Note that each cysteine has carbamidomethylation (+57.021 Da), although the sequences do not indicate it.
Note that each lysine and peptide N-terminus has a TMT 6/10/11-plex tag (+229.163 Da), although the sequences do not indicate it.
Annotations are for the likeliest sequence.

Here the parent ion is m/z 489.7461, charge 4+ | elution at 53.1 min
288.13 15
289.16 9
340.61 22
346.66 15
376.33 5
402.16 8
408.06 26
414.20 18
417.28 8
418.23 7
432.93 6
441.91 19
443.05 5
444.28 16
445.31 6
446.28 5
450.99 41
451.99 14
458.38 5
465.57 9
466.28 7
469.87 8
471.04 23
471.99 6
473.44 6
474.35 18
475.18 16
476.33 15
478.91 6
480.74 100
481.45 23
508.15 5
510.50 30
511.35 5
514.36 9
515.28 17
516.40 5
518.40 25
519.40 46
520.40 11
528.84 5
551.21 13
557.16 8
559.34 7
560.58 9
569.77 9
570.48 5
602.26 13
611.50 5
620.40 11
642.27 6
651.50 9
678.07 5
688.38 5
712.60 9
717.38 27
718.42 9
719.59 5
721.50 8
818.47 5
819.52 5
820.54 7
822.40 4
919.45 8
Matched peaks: 519.40 is y9++ | 450.99 is y8++ | 717.38 is b5+ | 518.40 is y4+ | 441.91 is y8-H2O++ | 414.20 is y11+++ | 515.28 is b3+ | 444.28 is b2+ | 288.13 is y2+ | 602.26 is b4+ | 620.40 is y11++ | 569.77 is y10++ | 718.42 is b5+ isotope | 651.50 is b11++ | 919.45 is b7+ | 417.28 is y3+ | 721.50 is y13++ | 445.31 is b2+ isotope | 528.84 is b8++ | 516.40 is b3+ isotope | 818.47 is b6+
Candidate sequences:
  DVASDTTHGSTHTELR | 99%
Modified residues: only the fixed ones
Calculated monoisotopic mass: 1954.9547 Da
Error: +0.3 ppm
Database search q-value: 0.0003

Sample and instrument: Species of origin: Synechococcus elongatus PCC 7942 = FACHB-805. Sample details: strain: PCC 7942; time: dawn; extract: insoluble pellet fraction. Proteolysis was carried out with trypsin. Data were collected with CID fragmentation on Orbitrap Fusion Lumos. Low-resolution MS/MS; allow 0.5 m/z on fragment masses.